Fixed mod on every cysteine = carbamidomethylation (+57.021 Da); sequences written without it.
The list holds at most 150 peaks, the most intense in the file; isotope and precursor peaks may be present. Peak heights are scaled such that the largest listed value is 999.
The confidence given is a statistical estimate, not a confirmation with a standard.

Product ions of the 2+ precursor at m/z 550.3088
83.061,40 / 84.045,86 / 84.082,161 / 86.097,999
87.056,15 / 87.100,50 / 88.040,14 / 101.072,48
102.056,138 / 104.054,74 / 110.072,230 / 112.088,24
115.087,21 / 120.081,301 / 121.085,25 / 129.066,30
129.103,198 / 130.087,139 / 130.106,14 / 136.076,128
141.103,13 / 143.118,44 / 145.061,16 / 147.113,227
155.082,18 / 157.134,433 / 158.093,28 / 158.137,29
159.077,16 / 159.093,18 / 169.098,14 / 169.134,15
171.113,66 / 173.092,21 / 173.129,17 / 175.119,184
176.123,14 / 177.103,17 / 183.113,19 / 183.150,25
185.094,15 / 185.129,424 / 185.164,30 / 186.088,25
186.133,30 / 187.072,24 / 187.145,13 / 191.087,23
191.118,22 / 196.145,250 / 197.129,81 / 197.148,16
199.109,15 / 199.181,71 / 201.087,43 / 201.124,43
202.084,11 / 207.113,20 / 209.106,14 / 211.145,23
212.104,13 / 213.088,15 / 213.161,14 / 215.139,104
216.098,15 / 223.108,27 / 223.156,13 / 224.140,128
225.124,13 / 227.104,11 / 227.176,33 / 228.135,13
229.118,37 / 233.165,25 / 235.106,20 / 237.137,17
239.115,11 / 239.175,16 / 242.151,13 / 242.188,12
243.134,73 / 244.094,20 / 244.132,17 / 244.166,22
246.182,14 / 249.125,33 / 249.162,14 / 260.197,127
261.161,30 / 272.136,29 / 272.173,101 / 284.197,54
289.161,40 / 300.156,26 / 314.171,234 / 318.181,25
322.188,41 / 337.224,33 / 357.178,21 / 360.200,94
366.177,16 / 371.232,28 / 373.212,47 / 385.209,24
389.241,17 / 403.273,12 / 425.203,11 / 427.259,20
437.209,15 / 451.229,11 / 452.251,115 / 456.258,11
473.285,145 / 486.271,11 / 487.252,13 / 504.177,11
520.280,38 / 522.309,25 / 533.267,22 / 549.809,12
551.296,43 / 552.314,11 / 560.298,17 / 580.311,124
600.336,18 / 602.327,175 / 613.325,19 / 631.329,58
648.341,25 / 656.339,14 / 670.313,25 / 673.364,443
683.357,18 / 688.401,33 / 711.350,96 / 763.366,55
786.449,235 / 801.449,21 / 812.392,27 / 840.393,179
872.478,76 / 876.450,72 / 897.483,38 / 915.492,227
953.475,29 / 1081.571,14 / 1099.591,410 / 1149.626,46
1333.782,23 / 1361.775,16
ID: ALEIAELANR
Assignment confidence: 99%
PTMs: none
Theoretical neutral mass: 1098.6033 Da
Precursor mass error: -0.3 ppm
Intensity explained: 45%
Bonds covered: 8 of 9
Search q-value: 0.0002
Protein match: Adenosine deaminase (add, A0ABY3YZL0)
Protein positions: 175-184
Observed mass: 1098.603 Da
Marked peaks:
- imm. E-H2O, 84.045
- imm. L/I, 86.097
- imm. N, 87.056
- imm. L/I M+1, 87.100
- imm. E, 102.056
- imm. R-NH3, 112.088
- a2, 157.134
- y1-NH3, 158.093
- a2 M+1, 158.137
- internal AE-CO, 173.092
- y1, 175.119
- y1 M+1, 176.123
- b2, 185.129
- internal AN, 186.088
- b2 M+1, 186.133
- internal AE, 201.087
- internal LE-CO, 215.139
- internal LE-H2O, 225.124
- internal LE, 243.134
- y2-NH3, 272.136
- y2, 289.161
- b3, 314.171
- y3, 360.200
- internal AELA, 385.209
- b4, 427.259
- y4-NH3, 456.258
- y4, 473.285
- y5, 602.327
- y6-NH3, 656.339
- y6, 673.364
- y7, 786.449
- y8-H2O, 897.483
- y8, 915.492

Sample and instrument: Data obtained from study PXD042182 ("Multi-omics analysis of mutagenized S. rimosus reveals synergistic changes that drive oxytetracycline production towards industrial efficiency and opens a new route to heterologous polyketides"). The analysed material came from Streptomyces rimosus subsp. rimosus. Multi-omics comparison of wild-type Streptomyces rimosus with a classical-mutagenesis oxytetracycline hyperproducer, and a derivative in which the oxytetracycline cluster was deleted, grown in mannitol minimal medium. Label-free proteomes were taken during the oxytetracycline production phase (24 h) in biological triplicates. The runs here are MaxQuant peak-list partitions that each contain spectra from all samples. Digestion enzyme: trypsin. For these measurements the instrument was Q Exactive HF. Processing: isotope clusters collapsed and converted to charge 1; other peaks left as measured.